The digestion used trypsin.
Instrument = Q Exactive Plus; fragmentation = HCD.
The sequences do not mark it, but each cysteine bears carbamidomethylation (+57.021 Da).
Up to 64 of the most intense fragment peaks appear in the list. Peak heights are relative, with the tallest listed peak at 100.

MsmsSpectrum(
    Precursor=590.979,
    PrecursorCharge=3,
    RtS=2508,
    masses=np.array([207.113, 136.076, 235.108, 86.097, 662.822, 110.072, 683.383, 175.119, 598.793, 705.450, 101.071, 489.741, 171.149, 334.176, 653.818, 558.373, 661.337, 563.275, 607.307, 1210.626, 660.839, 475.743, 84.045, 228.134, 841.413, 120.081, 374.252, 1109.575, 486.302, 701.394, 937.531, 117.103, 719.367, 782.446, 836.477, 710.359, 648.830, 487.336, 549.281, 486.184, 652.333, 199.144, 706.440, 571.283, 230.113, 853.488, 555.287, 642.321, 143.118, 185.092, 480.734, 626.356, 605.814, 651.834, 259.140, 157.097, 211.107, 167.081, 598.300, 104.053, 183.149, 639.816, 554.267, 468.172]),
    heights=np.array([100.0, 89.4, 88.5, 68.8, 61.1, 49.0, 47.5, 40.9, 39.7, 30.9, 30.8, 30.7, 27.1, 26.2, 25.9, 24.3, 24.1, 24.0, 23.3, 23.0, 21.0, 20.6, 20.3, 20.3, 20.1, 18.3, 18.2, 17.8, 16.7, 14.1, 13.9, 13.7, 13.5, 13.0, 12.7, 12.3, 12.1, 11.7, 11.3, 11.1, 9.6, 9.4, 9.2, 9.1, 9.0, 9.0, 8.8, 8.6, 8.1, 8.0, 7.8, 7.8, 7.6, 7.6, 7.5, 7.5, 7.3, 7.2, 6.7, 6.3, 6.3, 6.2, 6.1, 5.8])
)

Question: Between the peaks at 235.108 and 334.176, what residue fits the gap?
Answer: The separation is 99.068, consistent with valine (V) at residue mass 99.068.

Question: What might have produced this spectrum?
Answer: AYVVQTGDTMFAIAKR
P(correct): 99%
Alternative assignments: none

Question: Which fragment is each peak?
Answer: 84.045: immonium Q-17, 86.097: immonium L/I, 101.071: immonium Q, 104.053: immonium M, 120.081: immonium F, 136.076: immonium Y, 171.149: int(VV-28), 175.119: y1, 199.144: int(VV), 207.113: a2, 228.134: int(VQ), 230.113: int(QT), 235.108: b2, 334.176: b3, 374.252: y3, 487.336: y4, 555.287: y10^2, 558.373: y5, 605.814: y11^2, 660.839: y12-18^2, 661.337: y12-17^2, 705.450: y6, 719.367: b7, 836.477: y7, 937.531: y8, 1109.575: y10, 1210.626: y11

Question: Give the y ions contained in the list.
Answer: y1, y3, y4, y5, y6, y7, y8, y10 and y11.

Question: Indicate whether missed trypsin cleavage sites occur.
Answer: Missed cleavage count: 1; located after K15.

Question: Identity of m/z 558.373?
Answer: The peak at m/z 558.373 comes from y5, that is, the last 5 residues (AIAKR), charge 1+.